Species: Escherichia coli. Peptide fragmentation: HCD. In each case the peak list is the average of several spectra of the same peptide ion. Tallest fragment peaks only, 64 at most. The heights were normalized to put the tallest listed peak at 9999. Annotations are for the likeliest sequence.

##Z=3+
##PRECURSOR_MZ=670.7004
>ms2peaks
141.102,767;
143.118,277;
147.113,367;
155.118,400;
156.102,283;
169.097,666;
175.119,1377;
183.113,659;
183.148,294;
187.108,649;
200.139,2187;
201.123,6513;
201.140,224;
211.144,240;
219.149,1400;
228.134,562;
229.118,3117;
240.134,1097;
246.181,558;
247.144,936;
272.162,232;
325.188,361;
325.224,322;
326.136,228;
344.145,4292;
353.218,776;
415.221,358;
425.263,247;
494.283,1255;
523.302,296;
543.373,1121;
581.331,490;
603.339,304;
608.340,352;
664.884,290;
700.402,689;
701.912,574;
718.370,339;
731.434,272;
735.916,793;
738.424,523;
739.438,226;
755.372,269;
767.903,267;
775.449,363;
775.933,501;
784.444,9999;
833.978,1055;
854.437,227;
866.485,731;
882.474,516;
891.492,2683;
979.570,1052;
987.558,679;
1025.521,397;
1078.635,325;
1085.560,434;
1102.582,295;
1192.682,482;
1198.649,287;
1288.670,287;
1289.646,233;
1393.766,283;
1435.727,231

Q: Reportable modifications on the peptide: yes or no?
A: No modification to report.

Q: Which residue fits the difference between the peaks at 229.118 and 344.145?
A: The peaks are 115.027 apart, matching aspartate (D) with residue mass 115.027.

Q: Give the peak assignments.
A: y1 +R = 175.12, y4 +VLR = 543.37, y8 = 987.56, y8++ = 494.28, y9 +D = 1102.58, y10++ +I = 608.34, y11++ +L = 664.88, y12++ +A = 700.40, y13++ +A = 735.92, y14++ +P = 784.44, y15++ +V = 833.98, y16++ +D = 891.49, b2 +DI = 229.12, b3 +D = 344.15, y9-NH3 = 1085.56, y10-NH3 = 1198.65, y14-NH3++ = 775.93, b3-H2O = 326.14, a2 = 201.12, int(PA-CO) = 141.10, int(PA) = 169.10, int(PAA) = 240.13, int(PAAL) = 353.22, int(PAALID) = 581.33

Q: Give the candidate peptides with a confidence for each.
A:
* DIDVPAALIDSEIDVLRR, confident, 99%

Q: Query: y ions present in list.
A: y1, y4, y8, y9, y10, y11, y12, y13, y14, y15 and y16.

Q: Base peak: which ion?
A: mz=784.444; ion=y14++; description=the last 14 residues (PAALIDSEIDVLRR), charge 2+